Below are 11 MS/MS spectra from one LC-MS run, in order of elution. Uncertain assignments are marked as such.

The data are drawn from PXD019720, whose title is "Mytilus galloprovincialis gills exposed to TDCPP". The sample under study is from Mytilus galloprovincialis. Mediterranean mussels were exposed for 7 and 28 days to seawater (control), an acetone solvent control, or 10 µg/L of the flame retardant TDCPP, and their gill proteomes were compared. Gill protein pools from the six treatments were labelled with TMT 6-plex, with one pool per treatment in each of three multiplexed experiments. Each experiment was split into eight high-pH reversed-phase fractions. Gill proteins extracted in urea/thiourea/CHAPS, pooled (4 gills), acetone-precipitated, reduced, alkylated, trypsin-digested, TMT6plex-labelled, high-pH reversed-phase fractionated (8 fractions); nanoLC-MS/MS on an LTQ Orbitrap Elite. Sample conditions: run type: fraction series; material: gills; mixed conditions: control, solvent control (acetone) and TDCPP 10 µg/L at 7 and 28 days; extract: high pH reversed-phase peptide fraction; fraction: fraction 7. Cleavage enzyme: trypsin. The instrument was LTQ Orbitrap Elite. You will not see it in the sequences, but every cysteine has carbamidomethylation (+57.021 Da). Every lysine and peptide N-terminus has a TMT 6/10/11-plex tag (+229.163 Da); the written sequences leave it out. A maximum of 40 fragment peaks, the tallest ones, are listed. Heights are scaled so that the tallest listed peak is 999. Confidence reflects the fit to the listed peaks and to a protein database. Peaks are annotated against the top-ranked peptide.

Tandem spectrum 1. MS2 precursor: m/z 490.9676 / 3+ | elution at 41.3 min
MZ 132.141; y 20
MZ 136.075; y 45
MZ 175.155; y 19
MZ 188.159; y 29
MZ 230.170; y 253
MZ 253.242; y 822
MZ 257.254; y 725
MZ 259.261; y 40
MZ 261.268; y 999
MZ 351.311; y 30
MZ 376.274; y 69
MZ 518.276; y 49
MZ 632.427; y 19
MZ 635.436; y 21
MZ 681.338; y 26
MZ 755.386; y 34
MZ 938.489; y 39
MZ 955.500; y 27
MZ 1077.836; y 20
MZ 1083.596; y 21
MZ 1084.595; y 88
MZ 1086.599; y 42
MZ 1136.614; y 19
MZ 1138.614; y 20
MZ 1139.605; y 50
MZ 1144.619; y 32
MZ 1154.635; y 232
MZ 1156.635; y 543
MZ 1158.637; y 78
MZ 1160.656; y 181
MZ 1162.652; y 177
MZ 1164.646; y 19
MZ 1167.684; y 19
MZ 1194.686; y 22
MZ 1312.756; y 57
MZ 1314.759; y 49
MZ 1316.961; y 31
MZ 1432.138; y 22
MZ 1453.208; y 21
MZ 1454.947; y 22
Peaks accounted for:
mz,ion
376.27,y1+
518.28,b4+
681.34,b5+
1167.68,y7-NH3+
136.08,Y immonium
230.17,tag ion
Candidate sequences:
1) GSGSYGKK (prob. 0.90)

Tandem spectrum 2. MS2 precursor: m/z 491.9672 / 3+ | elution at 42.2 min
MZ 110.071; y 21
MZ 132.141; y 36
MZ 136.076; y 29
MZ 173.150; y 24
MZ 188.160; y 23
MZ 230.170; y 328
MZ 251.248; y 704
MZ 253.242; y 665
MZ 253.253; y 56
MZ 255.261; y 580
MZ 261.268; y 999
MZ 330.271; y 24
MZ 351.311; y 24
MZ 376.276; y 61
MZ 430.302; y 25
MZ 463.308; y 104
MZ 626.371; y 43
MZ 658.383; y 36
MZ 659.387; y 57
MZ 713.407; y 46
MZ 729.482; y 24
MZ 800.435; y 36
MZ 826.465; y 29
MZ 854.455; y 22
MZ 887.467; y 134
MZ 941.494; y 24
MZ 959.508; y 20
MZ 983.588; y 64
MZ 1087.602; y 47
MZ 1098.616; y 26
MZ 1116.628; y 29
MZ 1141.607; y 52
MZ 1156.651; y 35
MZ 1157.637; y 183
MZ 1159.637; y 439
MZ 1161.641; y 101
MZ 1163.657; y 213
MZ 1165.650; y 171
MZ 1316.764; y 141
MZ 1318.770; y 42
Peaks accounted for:
mz,ion
376.28,y1+
463.31,y2+
626.37,y3+
713.41,y4+
800.44,y5+
887.47,y6+
1098.62,b6+
136.08,Y immonium
230.17,tag ion
Candidate sequences:
1) KSSSYSK (prob. 0.90)

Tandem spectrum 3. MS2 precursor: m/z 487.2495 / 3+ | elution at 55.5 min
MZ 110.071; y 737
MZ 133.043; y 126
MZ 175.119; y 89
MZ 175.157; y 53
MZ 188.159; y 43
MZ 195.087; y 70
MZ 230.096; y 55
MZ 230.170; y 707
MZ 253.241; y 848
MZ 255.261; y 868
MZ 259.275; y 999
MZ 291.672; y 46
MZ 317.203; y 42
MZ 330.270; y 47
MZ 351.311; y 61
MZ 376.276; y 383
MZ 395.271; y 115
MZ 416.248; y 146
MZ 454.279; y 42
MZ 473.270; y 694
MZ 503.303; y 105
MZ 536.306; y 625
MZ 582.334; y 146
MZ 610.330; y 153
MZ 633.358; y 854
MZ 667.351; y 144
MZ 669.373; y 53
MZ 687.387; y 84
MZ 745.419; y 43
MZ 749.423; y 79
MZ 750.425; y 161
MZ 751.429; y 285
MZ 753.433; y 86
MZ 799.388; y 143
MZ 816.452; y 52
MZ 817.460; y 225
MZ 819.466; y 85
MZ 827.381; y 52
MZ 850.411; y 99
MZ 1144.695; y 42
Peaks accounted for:
mz,ion
376.28,y1+
536.31,y2+
633.36,y3+
850.41,y5+
416.25,b1+
473.27,b2+
610.33,b3+
667.35,b4+
827.38,b5+
582.33,a3+
799.39,a5+
195.09,int(GH)
110.07,H immonium
133.04,C(cam) immonium
230.17,tag ion
Candidate sequences:
1) WGHGCPCK (prob. 0.99)

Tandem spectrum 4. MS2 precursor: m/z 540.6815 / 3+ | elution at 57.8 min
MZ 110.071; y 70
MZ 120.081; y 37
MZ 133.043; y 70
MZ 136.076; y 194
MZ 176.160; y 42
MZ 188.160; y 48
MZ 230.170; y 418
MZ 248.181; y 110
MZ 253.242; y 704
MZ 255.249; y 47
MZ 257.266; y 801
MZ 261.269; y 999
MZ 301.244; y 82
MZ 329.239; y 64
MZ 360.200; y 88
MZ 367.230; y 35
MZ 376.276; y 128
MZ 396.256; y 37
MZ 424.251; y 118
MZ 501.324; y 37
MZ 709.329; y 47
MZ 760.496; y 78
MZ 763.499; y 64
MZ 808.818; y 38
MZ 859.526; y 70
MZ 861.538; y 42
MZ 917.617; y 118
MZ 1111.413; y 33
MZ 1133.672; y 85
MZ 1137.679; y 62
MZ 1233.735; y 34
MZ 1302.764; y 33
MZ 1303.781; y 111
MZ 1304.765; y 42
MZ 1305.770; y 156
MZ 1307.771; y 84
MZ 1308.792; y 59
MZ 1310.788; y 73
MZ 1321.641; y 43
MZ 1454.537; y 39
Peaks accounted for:
mz,ion
376.28,y1+
917.62,y4+
329.24,b1+
501.32,b3+
301.24,a1+
230.17,tag ion
Candidate sequences:
1) VTATTPSKK (prob. 0.90)

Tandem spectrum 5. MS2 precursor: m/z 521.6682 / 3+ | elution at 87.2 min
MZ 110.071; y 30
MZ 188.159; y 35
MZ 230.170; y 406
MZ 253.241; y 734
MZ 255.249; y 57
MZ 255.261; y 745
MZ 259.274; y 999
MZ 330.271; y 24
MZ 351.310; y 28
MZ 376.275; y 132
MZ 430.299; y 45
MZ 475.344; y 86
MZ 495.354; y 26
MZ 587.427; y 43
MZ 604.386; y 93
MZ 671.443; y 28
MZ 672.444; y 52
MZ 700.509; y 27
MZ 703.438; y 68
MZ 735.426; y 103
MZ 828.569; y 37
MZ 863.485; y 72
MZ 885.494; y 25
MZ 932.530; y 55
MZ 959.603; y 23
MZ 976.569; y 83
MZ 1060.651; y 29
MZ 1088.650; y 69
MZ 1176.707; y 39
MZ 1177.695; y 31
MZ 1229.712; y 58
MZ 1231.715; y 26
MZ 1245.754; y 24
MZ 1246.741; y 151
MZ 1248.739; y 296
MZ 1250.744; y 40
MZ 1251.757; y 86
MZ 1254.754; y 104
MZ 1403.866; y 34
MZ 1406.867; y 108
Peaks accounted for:
mz,ion
376.28,y1+
475.34,y2+
604.39,y3+
735.43,y4+
863.49,y5+
976.57,y6+
587.43,b1+
700.51,b2+
828.57,b3+
959.60,b4+
1088.65,b5+
1060.65,a5+
230.17,tag ion
Candidate sequences:
1) KLQMEVK (prob. 0.90)

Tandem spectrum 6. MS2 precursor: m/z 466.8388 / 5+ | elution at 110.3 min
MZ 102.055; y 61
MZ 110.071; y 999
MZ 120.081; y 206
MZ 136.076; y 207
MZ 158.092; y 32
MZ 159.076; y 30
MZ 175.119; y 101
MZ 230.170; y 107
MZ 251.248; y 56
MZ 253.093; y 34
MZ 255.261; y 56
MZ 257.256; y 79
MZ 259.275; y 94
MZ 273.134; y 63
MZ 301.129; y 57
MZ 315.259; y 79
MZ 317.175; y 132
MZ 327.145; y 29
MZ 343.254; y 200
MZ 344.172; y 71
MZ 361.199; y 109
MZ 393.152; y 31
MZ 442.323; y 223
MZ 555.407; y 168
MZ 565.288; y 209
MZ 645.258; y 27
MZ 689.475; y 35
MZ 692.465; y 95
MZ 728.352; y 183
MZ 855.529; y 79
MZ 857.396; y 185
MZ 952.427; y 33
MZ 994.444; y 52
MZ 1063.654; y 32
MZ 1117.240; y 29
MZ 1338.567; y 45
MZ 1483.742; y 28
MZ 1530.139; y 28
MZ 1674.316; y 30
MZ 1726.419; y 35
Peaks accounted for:
mz,ion
175.12,y1+
361.20,y2+
565.29,y4+
728.35,y5+
857.40,y6+
343.25,b1+
442.32,b2+
555.41,b3+
692.47,b4+
855.53,b5+
158.09,y1-NH3+
344.17,y2-NH3+
315.26,a1+
159.08,int(AS)
253.09,int(HD)
273.13,int(HY-CO)
301.13,int(HY)
102.06,E immonium
110.07,H immonium
120.08,F immonium
136.08,Y immonium
230.17,tag ion
Candidate sequences:
1) IVIHYHDASAHEYGFWR (prob. 0.99)

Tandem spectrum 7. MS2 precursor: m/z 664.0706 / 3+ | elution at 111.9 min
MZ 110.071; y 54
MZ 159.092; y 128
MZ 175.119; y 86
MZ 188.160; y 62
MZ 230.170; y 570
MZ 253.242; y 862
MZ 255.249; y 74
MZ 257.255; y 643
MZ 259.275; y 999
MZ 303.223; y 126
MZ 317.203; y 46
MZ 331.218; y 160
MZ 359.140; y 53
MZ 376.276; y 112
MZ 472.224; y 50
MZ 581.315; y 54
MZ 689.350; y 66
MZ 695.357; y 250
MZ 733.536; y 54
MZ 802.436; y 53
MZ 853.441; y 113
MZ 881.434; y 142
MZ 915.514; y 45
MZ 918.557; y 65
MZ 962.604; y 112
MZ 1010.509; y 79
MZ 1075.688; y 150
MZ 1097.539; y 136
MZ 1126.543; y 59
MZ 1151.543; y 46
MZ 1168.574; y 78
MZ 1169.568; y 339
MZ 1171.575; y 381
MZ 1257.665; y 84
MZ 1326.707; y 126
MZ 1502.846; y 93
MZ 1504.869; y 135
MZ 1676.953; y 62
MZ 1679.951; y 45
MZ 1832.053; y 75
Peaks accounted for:
mz,ion
376.28,y1+
733.54,y2+
962.60,y4+
1075.69,y5+
331.22,b1+
689.35,b4+
802.44,b5+
915.51,b6+
1257.67,b9+
303.22,a1+
230.17,tag ion
Candidate sequences:
1) TPTCLLLNDKK (prob. 0.90)

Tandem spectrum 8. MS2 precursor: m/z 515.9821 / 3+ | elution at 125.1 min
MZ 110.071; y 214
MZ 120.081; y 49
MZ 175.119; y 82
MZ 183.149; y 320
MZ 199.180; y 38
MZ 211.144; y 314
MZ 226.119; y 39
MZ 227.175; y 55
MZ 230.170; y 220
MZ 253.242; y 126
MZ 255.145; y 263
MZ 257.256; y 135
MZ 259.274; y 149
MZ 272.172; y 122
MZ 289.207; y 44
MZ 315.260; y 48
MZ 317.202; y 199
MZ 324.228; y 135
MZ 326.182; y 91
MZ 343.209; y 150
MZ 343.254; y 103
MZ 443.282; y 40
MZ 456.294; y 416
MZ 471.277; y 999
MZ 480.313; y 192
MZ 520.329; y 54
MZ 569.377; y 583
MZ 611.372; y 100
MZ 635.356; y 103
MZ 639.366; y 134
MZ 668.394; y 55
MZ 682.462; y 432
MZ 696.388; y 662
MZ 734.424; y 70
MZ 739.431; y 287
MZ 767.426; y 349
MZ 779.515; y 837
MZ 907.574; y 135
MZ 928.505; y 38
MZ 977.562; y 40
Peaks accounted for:
mz,ion
175.12,y1+
272.17,y2+
343.21,y3+
456.29,y4+
569.38,y5+
682.46,y6+
779.52,y7+
907.57,y9+
317.20,b1+
471.28,b3+
639.37,b5+
696.39,b6+
767.43,b7+
977.56,b9+
255.15,y2-NH3+
326.18,y3-NH3+
289.21,a1+
443.28,a3+
611.37,a5+
668.39,a6+
739.43,a7+
183.15,int(PL-CO)
199.18,int(LI-CO)
211.14,int(PL)
226.12,int(GPA)
227.18,int(LI)
324.23,int(PLI)
230.17,tag ion
Candidate sequences:
1) SPGPAGAPLILAPR (prob. 0.99)

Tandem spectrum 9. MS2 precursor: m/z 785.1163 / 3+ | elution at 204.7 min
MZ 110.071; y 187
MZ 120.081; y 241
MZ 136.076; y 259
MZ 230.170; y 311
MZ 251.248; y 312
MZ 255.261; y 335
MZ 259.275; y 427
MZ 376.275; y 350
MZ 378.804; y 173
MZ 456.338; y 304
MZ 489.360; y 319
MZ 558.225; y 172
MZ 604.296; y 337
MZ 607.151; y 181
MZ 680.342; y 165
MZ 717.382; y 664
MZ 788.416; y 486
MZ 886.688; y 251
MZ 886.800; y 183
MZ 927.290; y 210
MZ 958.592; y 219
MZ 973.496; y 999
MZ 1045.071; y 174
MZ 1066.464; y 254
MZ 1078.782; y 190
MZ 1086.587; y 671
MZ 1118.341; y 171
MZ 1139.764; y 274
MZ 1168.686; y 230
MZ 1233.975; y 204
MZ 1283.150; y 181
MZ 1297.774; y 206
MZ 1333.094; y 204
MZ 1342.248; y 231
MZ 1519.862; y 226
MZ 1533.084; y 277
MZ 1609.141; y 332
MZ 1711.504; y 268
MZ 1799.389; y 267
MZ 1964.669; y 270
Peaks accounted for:
mz,ion
376.28,y1+
489.36,y2+
1168.69,y9+
604.30,b3+
717.38,b4+
788.42,b5+
973.50,b7+
1086.59,b8+
110.07,H immonium
230.17,tag ion
Candidate sequences:
1) CDVIAQGIVAAASELHLK (prob. 0.90)

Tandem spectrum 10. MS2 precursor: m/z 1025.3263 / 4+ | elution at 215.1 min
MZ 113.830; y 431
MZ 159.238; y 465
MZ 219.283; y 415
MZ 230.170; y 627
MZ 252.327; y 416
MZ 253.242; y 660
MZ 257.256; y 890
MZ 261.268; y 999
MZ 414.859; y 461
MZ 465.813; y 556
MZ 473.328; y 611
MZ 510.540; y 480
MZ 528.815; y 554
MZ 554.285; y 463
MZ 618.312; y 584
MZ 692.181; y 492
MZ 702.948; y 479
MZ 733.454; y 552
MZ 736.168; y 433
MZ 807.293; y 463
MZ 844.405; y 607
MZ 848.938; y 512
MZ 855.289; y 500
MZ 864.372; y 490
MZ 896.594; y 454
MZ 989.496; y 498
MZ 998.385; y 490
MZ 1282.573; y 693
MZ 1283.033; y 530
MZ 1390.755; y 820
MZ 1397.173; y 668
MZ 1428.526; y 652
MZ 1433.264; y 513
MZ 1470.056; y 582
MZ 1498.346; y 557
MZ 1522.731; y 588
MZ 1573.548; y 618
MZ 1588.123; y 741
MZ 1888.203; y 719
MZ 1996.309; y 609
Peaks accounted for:
mz,ion
473.33,y2+
618.31,b4+
844.41,b6+
230.17,tag ion
Candidate sequences:
1) AMADPEVTQILKDPAMQLILQQMEKDPK (prob. 0.60)

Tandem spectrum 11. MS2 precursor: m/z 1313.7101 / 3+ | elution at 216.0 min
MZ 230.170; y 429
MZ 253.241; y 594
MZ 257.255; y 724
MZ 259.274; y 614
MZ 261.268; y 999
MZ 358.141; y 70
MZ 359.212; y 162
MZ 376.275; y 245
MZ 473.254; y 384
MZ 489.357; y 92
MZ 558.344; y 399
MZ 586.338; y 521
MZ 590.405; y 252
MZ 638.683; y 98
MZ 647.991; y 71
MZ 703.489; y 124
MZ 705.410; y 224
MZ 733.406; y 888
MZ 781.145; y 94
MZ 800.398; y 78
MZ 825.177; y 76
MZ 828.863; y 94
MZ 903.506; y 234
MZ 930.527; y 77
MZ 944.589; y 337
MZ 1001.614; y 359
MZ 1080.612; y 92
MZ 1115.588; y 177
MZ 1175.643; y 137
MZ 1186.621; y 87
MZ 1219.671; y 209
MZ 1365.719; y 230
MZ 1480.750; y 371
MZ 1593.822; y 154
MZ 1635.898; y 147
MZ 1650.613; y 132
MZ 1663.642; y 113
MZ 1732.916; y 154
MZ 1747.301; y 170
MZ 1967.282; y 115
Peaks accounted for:
mz,ion
376.28,y1+
489.36,y2+
590.41,y3+
703.49,y4+
944.59,y7+
1001.61,y8+
1365.72,y11+
1480.75,y12+
1593.82,y13+
359.21,b1+
473.25,b2+
586.34,b3+
733.41,b4+
1635.90,b10+
1115.59,b16-NH3++
558.34,a3+
705.41,a4+
903.51,int(PVGYKE)
230.17,tag ion
Candidate sequences:
1) ENLFPVGYKEPDAITNVLDFGCGPGSLTIK (prob. 0.90)